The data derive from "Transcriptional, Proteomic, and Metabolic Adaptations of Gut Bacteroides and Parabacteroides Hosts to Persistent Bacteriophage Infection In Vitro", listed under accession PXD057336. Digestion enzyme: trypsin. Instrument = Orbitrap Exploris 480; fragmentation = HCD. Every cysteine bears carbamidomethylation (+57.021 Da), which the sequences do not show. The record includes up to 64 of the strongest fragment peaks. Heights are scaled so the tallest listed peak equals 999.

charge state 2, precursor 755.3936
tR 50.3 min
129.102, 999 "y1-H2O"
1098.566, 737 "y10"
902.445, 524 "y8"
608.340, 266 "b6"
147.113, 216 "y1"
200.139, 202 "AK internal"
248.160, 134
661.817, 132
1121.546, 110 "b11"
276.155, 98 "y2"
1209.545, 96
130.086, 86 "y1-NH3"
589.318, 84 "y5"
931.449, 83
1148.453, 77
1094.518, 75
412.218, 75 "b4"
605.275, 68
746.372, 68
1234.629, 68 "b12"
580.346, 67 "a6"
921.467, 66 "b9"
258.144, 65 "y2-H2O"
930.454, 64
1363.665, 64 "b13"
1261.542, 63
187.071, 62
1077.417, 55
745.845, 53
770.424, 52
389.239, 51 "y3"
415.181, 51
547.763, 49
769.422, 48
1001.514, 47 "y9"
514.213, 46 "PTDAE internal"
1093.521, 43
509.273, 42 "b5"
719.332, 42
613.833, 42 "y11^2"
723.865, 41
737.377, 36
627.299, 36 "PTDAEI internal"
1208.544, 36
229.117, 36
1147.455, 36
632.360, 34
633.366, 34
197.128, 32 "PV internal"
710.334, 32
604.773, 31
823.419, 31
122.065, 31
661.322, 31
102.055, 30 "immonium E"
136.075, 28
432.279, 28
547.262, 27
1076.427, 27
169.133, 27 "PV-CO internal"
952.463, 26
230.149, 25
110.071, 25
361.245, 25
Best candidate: (-17.03)-QTAKPVPTDAEIEK (confidence 99%)
Formula: C66H108N16O24
Theoretical neutral mass: 1508.7722 Da
Mass error: +0.3 ppm
Intensity explained: 68%
Bonds covered: 8 of 13
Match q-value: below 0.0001
Neutral mass: 1508.773 Da
Residues whose order the peaks leave open: Q1-A3, P7-D9, A10-E11
Probably mixed in: ADIDYCHAEALTK, charge 2, m/z 753.84; its peaks: 187.07 b2, 248.16 y2, 361.25 y3, 415.18 b4, 432.28 y4, 632.36 y6, 769.42 y7